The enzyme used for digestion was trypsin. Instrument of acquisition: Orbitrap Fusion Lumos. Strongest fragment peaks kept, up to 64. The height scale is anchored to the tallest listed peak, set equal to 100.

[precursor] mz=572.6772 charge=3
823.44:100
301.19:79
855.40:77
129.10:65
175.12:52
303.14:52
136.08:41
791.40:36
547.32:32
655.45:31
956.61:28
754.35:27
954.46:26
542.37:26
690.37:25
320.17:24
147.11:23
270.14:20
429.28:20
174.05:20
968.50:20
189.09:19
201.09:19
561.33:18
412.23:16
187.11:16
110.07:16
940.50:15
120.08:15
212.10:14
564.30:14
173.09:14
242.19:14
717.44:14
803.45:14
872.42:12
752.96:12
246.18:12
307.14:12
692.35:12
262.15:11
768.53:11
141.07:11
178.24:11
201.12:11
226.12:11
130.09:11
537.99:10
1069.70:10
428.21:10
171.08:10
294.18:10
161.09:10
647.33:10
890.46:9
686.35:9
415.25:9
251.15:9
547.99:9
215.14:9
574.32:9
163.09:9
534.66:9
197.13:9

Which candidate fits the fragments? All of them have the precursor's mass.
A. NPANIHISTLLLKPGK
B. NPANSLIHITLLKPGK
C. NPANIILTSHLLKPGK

Candidate A. Matched b and y fragment ions: 12 for A, 8 for B and 8 for C.

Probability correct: 0.99
Fragment matches: 110.07 (H immonium); 129.10 (y_1-H2O+); 130.09 (y_1-NH3+); 147.11 (y_1+); 187.11 (y_2-NH3+); 212.10 (b_2+); 301.19 (y_3+); 415.25 (internal ISTL); 429.28 (y_4+); 534.66 (y_15+++); 542.37 (y_5+); 647.33 (b_6+); 655.45 (y_6+); 717.44 (y_13++); 752.96 (y_14++); 768.53 (y_7+); 956.61 (y_9+); 1069.70 (y_10+)